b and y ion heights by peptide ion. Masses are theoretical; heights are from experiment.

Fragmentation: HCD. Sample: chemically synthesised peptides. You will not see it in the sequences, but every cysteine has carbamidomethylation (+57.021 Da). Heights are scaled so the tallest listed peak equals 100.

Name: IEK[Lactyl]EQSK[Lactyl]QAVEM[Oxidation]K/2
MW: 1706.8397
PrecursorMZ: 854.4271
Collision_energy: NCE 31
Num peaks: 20
147.113 78 y1
243.134 51 b2
294.148 86 y2
423.191 75 y3
443.250 100 b3
522.259 26 y4
572.293 28 b4
593.296 81 y5
633.306 9 y10 2+
700.351 14 b5
721.355 37 y6
733.364 6 y11 2+
787.383 15 b6
921.471 17 y7
987.499 8 b7
1008.503 63 y8
1136.562 62 y9
1265.604 32 y10
1465.720 5 y11
1561.741 7 b12

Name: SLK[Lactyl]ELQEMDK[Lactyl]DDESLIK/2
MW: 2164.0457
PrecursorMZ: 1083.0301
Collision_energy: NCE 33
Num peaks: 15
147.113 24 y1
201.123 19 b2
260.197 18 y2
401.239 100 b3
460.313 32 y4
530.282 35 b4
589.356 18 y5
704.383 27 y6
819.409 18 y7
1019.526 28 y8
1134.552 48 y9
1265.593 52 y10
1394.635 61 y11
1522.694 25 y12
1635.778 26 y13

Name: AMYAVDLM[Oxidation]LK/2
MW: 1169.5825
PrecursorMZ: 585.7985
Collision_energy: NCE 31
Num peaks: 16
147.113 51 y1
203.085 89 b2
260.197 24 y2
366.148 52 b3
367.709 2 y6 2+
403.228 22 y7 2+
407.232 33 y3
437.185 11 b4
484.760 6 y8 2+
520.316 34 y4
635.343 78 y5
734.412 82 y6
764.365 5 b7
805.449 100 y7
968.512 72 y8
1099.553 1 y9

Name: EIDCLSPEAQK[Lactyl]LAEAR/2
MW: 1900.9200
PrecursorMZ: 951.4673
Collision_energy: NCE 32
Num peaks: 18
175.119 10 y1
243.134 10 b2
246.156 30 y2
358.161 12 b3
375.199 20 y3
446.236 21 y4
544.291 1 y9 2+
559.320 14 y5
592.817 9 y10 2+
636.333 5 y11 2+
759.436 10 y6
815.360 1 b7
887.495 11 y7
958.532 13 y8
1087.574 4 y9
1184.627 100 y10
1271.659 67 y11
1384.743 9 y12

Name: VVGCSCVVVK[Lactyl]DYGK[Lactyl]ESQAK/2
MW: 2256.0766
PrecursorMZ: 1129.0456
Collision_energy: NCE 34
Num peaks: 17
147.113 8 y1
199.144 34 b2
218.150 17 y2
256.166 16 b3
346.208 9 y3
416.196 17 b4
433.241 59 y4
503.228 22 b5
562.283 49 y5
762.399 14 y6
819.421 50 y7
982.484 72 y8
1097.511 81 y9
1297.627 100 y10
1396.695 87 y11
1495.764 67 y12
1594.832 21 y13

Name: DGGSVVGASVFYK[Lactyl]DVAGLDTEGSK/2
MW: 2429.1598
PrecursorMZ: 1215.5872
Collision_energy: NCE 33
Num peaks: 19
147.113 29 y1
230.077 17 b3
291.166 37 y3
317.109 49 b4
416.178 46 b5
521.257 36 y5
636.284 45 y6
749.368 16 y7
806.389 100 y8
877.426 67 y9
976.473 47 b11
976.495 47 y10
1091.521 66 y11
1291.638 24 y12
1454.680 38 b14
1454.701 38 y13
1601.769 46 y14
1787.870 24 y16
1915.928 16 y18

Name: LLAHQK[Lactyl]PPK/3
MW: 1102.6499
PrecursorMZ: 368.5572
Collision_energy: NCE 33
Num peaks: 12
147.113 11 y1
171.113 2 y3 2+
227.175 4 b2
244.166 49 y2
341.218 100 y3
403.730 39 y6 2+
439.248 10 y7 2+
495.790 3 y8 2+
541.334 18 y4
563.330 2 b5
669.393 13 y5
806.452 3 y6

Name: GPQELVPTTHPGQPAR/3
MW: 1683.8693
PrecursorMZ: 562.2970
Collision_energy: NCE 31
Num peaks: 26
172.108 11 y3 2+
175.119 99 y1
246.156 3 y2
283.140 23 b3
313.174 12 y6 2+
343.209 34 y3
381.704 2 y7 2+
412.183 20 b4
432.228 25 y8 2+
471.267 15 y4
482.752 6 y9 2+
525.267 4 b5
528.289 9 y5
530.775 9 b10 2+
531.278 100 y10 2+
580.812 24 y11 2+
625.342 81 y6
637.354 8 y12 2+
701.875 3 y13 2+
762.401 4 y7
765.905 2 y14 2+
822.436 1 b8
863.448 3 y8
964.496 5 y9
1061.549 38 y10
1160.617 3 y11

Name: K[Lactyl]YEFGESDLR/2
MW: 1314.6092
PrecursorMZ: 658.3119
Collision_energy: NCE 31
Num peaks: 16
175.119 32 y1
288.203 71 y2
364.187 42 b2
403.230 4 y3
412.201 2 y7 2+
476.722 1 y8 2+
490.262 22 y4
493.229 45 b3
619.305 7 y5
676.326 52 y6
697.319 4 b5
823.394 67 y7
913.394 1 b7
952.437 100 y8
1028.421 2 b8
1115.500 36 y9

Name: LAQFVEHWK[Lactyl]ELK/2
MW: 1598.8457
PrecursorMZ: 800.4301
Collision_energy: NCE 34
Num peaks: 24
147.113 70 y1
185.128 52 b2
260.197 63 y2
313.187 100 b3
389.239 23 y3
456.751 11 y6 2+
460.255 29 b4
521.272 10 y7 2+
570.806 11 y8 2+
589.356 58 y4
644.340 19 y9 2+
708.370 16 y10 2+
743.888 23 y11 2+
775.435 83 y5
825.425 20 b7
912.494 80 y6
1011.505 8 b8
1041.536 92 y7
1140.605 90 y8
1211.621 19 b9
1287.673 76 y9
1340.663 40 b10
1415.732 13 y10
1453.747 10 b11